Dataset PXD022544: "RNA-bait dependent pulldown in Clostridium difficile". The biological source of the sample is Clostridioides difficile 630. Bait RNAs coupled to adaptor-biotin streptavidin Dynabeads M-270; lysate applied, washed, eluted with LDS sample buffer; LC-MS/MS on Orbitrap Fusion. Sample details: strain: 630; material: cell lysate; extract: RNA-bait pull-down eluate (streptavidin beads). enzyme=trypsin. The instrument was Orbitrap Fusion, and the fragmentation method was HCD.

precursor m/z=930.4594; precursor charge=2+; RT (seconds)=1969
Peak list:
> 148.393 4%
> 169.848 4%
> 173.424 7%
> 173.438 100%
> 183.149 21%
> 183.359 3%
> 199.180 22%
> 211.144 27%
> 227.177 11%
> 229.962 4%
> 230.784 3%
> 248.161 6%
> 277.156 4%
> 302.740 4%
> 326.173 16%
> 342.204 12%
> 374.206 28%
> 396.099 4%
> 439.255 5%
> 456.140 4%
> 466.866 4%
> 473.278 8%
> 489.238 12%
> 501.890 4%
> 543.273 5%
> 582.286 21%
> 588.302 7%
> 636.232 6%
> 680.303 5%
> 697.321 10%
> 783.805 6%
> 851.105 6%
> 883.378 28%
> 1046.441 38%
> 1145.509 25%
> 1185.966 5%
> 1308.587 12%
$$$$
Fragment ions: 199.180 a2; 227.177 b2; 248.161 y2; 326.173 internal LDP; 342.204 b3; 374.206 internal PLY; 439.255 b4; 473.278 internal PLYV; 489.238 internal DPLY; 582.286 y5; 697.321 y6; 883.378 y8; 1046.441 y9; 1145.509 y10; 1308.587 y11
Proposed sequence: ILDPLYVYGEDGNYTK
Confidence: 0.99
Competing matches: none
PTMs: none | Molecular formula: C86H126N18O28 | Mass error: +2.9 ppm | Backbone bonds with an ion: 10 of 15 | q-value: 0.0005 | Precursor neutral mass: 1858.904 Da | Order not shown by the fragments: G9-E10, G12-Y14, T15-K16